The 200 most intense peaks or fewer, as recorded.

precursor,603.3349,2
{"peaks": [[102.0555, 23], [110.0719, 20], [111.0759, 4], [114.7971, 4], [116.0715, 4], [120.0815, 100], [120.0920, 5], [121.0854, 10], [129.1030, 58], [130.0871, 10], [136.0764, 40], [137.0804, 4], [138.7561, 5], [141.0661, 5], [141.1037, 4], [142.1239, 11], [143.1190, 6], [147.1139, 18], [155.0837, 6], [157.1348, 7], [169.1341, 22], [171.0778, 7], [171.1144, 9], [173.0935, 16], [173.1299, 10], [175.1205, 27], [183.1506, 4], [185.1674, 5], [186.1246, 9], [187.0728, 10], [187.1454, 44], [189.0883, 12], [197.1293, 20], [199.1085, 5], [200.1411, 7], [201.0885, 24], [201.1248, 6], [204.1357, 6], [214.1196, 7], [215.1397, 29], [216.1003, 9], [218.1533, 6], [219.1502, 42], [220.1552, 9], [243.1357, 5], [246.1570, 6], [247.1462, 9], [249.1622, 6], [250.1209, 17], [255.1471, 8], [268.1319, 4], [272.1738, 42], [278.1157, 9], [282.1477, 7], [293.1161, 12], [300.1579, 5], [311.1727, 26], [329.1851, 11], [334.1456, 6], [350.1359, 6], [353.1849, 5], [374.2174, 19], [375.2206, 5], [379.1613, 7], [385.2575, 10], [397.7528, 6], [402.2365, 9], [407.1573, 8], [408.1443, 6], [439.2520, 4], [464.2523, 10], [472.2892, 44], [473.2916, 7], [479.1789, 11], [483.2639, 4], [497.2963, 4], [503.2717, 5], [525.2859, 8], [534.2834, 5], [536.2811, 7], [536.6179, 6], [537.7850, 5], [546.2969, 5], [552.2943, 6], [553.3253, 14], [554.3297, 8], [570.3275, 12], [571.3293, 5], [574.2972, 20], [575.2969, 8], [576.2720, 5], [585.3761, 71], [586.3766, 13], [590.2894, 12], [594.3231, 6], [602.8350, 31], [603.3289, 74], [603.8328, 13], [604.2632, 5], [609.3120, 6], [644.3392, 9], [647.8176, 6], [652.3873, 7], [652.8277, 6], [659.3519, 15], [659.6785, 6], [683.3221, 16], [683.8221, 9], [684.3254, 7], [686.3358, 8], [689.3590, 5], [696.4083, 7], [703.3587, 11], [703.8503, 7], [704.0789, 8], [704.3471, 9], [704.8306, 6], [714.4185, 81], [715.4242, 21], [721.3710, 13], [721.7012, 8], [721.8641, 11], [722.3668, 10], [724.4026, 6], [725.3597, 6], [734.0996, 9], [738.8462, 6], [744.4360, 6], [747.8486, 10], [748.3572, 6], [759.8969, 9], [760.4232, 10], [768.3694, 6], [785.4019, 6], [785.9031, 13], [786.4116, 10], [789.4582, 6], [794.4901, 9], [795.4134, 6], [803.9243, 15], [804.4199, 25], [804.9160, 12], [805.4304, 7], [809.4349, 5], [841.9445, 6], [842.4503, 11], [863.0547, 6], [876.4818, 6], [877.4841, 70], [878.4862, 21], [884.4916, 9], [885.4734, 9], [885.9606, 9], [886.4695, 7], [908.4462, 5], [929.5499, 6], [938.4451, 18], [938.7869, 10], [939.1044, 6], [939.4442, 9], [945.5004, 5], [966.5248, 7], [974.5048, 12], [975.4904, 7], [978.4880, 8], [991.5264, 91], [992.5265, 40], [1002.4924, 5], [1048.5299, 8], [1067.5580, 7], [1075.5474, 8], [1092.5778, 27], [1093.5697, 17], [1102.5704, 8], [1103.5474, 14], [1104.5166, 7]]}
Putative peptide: LTNYELSIPR
How sure: confident, 99%
Modifications: none
Theoretical neutral mass: 1204.6452 Da
Mass error: +8.3 ppm
Intensity explained: 35%
Bond coverage: 9 of 9
Protein match: TIGR02677 family protein (DEACI_0469, A0A8S0W367)
Position in protein: 244-253
Precursor neutral mass: 1204.655 Da
Order not fixed by the main ion series: none
Ions assigned: [(175.1205, "y1"), (272.1738, "y2"), (385.2575, "y3"), (472.2892, "y4"), (585.3761, "y5"), (714.4185, "y6"), (877.4841, "y7"), (991.5264, "y8"), (1092.5778, "y9"), (215.1397, "b2"), (329.1851, "b3"), (255.1471, "y2-NH3"), (696.4083, "y6-H2O"), (974.5048, "y8-NH3"), (1075.5474, "y9-NH3"), (537.7850, "y9-H2O^2"), (197.1293, "b2-H2O"), (311.1727, "b3-H2O"), (187.1454, "a2"), (594.3231, "prec-H2O^2"), (379.1613, "int(TNY)"), (407.1573, "int(NYE)"), (102.0555, "imm E"), (136.0764, "imm Y"), (137.0804, "imm Y 13C"), (473.2916, "y4 13C"), (586.3766, "y5 13C"), (715.4242, "y6 13C"), (878.4862, "y7 13C"), (992.5265, "y8 13C")]

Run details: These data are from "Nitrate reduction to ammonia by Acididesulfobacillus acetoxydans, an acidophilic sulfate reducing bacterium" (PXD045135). Derived from Acididesulfobacillus acetoxydans. Experimental condition: strain: DSM 29876; material: cells; medium: anoxic basal medium with glycerol and yeast extract; time: mid-exponential phase; treatment: nitrate as electron acceptor (20 mM nitrate). Digestion protease: trypsin. Precursors were fragmented using HCD; instrument: Orbitrap Exploris 480.